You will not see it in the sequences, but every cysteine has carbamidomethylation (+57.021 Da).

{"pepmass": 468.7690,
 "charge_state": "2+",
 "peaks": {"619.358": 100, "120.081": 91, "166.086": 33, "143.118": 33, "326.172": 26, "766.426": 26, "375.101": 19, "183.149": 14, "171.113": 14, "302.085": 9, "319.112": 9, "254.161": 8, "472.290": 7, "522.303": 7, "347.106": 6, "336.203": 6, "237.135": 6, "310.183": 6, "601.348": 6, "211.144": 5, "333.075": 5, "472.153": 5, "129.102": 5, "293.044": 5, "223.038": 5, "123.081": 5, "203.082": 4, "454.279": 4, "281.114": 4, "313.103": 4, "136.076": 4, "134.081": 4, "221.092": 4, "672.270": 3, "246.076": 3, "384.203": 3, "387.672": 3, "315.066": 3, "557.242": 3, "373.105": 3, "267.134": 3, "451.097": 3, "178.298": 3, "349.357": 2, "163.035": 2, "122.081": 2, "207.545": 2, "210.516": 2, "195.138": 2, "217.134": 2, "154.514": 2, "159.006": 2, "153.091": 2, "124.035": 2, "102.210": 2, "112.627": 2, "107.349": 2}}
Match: GLFPRVTF
ID confidence: 99%
Modified residues: none; Calculated mass: 935.5229 Da; Mass error: +0.6 ppm; Intensity explained: 60%; Backbone bonds with an ion: 5 of 7; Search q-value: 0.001
Annotated peaks: {"y1": 166.086, "y2": 267.134, "y4": 522.303, "y5": 619.358, "y5^2": 310.183, "y6": 766.426, "b2": 171.113, "y5-18": 601.348, "a2": 143.118, "int. PR": 254.161, "int. PRVT": 454.279, "imm F": 120.081}

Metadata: Derived from Caenorhabditis elegans. Experimental condition: strain: syp-4::ha(ie29); gfp::cosa-1(meIs8); genotype: HA-tagged SYP-4, GFP-tagged COSA-1; material: meiotic nuclei from germline; time: young adult (48 hours after L1); medium: peptone-enriched nematode growth medium with E. coli OP50; treatment: bait: anti-HA antibody (SYP-4::HA); extract: anti-HA immunoprecipitation, in-gel digestion. The protein sample was treated with chymotrypsin for digestion.